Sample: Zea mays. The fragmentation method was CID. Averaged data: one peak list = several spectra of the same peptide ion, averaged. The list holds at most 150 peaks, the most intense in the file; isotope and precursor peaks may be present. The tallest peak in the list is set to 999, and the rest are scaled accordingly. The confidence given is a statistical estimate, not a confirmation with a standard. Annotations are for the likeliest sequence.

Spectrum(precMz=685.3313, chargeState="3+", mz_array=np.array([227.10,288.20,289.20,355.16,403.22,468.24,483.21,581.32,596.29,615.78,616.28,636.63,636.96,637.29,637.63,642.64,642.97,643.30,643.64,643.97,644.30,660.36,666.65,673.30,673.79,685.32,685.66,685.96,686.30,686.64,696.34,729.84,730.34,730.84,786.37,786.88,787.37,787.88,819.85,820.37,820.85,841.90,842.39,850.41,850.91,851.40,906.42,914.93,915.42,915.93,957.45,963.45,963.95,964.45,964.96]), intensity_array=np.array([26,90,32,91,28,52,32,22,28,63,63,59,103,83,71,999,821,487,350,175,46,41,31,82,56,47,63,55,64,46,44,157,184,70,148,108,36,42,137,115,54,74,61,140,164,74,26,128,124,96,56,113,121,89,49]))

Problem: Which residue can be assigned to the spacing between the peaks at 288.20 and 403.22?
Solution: The difference is 115.02, which corresponds to aspartate (D), residue mass 115.03.

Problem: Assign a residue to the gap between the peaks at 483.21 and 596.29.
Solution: Peak-to-peak difference 113.08; matches leucine or isoleucine (L/I), residue mass 113.08.

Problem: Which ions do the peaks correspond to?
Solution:
- 288.20: y2
- 403.22: y3
- 660.36: y5
- 957.45: y7
- 615.78: y9^2+
- 673.30: y10^2+
- 729.84: y11^2+
- 786.37: y12^2+
- 850.41: y13^2+
- 914.93: y14^2+
- 963.45: y15^2+
- 642.64: y15^3+
- 355.16: b4
- 483.21: b5
- 596.29: b6
- 841.90: y13-NH3^2+
- 906.42: y14-NH3^2+
- 685.32: precursor^3+
- 227.10: int PE
- 468.24: int PEQI
- 581.32: int PEQIL
- 696.34: int PEQILD
- 289.20: y2 13C
- 616.28: y9^2+ 13C
- 642.97: y15^3+ 13C
- 643.30: y15^3+ 13C2
- 643.64: y15^3+ 13C3
- 673.79: y10^2+ 13C
- 685.66: precursor^3+ 13C
- 730.34: y11^2+ 13C
- 730.84: y11^2+ 13C2
- 786.88: y12^2+ 13C
- 787.37: y12^2+ 13C2
- 787.88: y12^2+ 13C3
- 842.39: y13-NH3^2+ 13C
- 850.91: y13^2+ 13C
- 851.40: y13^2+ 13C2
- 915.42: y14^2+ 13C
- 915.93: y14^2+ 13C2
- 963.95: y15^2+ 13C
- 964.45: y15^2+ 13C2
- 964.96: y15^2+ 13C3

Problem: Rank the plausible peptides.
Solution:
1) GAPEQILDLC(cam)HC(cam)KEDLR (secure, 99%)